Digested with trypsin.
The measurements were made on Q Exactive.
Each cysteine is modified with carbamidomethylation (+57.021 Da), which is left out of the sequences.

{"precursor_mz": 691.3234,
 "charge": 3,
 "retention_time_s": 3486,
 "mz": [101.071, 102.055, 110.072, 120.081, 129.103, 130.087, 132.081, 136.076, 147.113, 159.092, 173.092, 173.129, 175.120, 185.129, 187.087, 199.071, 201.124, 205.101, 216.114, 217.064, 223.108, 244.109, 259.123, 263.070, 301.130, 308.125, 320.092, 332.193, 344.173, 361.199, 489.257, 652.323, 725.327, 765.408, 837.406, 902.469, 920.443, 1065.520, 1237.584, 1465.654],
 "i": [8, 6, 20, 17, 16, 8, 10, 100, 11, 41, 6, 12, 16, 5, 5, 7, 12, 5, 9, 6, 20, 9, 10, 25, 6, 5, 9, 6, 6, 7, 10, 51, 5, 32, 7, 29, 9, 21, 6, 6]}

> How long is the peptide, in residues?
16 residues long.

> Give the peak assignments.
{"y1 +R": 175.120, "y2 +W": 361.199, "y3 +Q": 489.257, "y4 +Y": 652.323, "y5 +I": 765.408, "y6 +H": 902.469, "y7 +Y": 1065.520, "y9 +GD": 1237.584, "y11 +NN": 1465.654, "b2 +LS": 201.124, "y2-NH3": 344.173, "a2": 173.129, "internal GW-CO": 216.114, "internal GW": 244.109, "internal WN": 301.130, "internal SYG": 308.125, "imm(Q)": 101.071, "imm(H)": 110.072, "imm(Y)": 136.076, "imm(W)": 159.092}

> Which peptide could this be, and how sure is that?
LSYGWNNGDYHIYQWR, probability 0.99

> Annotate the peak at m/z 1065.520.
m/z 1065.520 is labelled y7, which refers to the last 7 residues (YHIYQWR), charge 1+.

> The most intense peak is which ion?
For m/z 136.076, the assignment is imm(Y): the immonium ion of tyrosine.

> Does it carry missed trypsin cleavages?
Missed cleavages: none.

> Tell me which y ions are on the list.
y1, y2, y3, y4, y5, y6, y7, y9 and y11.